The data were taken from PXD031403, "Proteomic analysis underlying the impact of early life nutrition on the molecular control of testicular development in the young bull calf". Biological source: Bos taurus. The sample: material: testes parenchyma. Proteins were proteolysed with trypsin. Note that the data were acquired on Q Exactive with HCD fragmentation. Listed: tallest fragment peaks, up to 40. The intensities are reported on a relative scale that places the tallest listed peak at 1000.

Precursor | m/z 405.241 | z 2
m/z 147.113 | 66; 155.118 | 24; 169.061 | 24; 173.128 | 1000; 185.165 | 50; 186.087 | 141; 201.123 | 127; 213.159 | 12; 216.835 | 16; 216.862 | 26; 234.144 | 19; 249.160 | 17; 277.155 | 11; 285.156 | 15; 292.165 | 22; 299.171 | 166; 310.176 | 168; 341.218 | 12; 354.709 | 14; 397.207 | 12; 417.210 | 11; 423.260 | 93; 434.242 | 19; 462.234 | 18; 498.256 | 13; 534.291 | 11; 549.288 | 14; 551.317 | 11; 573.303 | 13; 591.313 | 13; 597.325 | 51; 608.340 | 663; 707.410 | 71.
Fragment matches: y_1 147.113, a_2 185.165, b_2 213.159, y_2 234.144, y_5 2+ 299.171, y_3 397.207, y_4 498.256, y_5 597.325
Putative IDs:
1) VIVTYSK (prob. 0.90)
Modifications: none | Taxon: Bos taurus | Order not fixed by the main ion series: V1-I2